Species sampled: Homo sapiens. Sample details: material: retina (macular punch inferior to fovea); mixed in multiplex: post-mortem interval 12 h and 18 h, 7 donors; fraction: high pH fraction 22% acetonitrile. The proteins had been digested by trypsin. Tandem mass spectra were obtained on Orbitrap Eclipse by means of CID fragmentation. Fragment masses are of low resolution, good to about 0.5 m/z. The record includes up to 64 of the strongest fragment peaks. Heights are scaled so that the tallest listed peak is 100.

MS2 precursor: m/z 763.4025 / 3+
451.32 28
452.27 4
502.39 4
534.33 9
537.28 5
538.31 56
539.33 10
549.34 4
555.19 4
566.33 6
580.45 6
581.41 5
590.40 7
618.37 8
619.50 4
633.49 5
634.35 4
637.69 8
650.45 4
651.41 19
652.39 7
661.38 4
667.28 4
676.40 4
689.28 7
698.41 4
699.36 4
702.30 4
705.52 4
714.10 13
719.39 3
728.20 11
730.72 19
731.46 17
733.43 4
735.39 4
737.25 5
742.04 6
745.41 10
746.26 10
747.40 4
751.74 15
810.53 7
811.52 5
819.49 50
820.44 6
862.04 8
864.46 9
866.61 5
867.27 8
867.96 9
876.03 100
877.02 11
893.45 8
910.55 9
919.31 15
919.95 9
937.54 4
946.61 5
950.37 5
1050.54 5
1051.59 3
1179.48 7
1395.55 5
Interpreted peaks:
451.32  y1 +K(+304.21)
538.31  y2 +S
651.41  y3 +L
555.19  y7^2
618.37  b3 +(+304.21)-SII
733.43  b4 +D
864.46  b5 +M
1050.54  b7 +GE
1179.48  b8 +E
1395.55  b10 +SE
698.41  b10^2
819.49  b12^2 +NQ
876.03  b13^2 +L
919.31  b14^2 +S
633.49  y3-H2O
689.28  b10-H2O^2
910.55  b14-H2O^2
893.45  y5 or a6
452.27  y1 M+1
539.33  y2 M+1
652.39  y3 M+1
1051.59  b7 M+1
Likeliest peptide: (+304.21)-SIIDMGEESENQLSK(+304.21)
Estimated confidence: 0.99
PTMs: a TMTpro tag on the N-terminus and a TMTpro tag on K15 | Elemental formula: C84[13C]14H164N20[15N]4O35S | Error: -0.3 ppm | Share of listed intensity explained: 56% | Bond coverage: 9 of 14 | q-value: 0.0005 | Protein's organism: Homo sapiens | Precursor neutral mass: 2287.186 Da | Cleavage: one end was not made by the enzyme | Residues whose order the peaks leave open: S1-I3, G6-E7, S9-E10, N11-Q12